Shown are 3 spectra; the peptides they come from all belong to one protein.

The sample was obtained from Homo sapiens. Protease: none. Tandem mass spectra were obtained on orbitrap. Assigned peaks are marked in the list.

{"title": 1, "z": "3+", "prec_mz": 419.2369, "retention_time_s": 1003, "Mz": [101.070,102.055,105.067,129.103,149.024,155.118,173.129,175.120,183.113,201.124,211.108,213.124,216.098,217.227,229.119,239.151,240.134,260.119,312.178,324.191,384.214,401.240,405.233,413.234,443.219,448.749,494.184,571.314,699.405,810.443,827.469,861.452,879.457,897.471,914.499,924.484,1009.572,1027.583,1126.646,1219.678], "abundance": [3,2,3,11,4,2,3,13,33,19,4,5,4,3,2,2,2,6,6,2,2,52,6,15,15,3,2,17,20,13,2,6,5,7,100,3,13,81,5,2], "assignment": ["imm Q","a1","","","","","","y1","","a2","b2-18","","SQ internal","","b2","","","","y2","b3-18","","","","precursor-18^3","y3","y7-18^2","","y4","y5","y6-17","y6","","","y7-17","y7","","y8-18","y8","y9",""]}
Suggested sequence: EVLSQKKMHR
Confidence in the match: 99%

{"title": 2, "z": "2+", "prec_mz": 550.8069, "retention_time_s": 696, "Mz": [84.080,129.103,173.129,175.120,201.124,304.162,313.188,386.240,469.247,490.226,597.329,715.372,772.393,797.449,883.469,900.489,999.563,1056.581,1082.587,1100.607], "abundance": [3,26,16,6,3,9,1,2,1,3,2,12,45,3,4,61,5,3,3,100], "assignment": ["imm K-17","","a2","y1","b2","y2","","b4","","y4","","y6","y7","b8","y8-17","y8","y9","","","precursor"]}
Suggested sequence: TVKGPKGEER
Confidence in the match: 99%

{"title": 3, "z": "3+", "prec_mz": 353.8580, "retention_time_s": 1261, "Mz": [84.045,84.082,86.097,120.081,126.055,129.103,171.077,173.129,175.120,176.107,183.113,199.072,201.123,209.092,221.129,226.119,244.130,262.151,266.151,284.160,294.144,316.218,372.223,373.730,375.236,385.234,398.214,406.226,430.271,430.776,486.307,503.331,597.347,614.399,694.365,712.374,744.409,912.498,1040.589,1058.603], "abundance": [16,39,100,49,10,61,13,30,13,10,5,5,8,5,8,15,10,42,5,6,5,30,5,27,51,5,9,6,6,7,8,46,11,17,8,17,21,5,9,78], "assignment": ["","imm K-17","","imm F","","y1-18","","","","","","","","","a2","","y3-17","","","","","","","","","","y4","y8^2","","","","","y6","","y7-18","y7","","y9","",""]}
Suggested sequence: FTVDAKHGGK
Confidence in the match: 99%

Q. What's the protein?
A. Filamin-A (FLNA, P21333).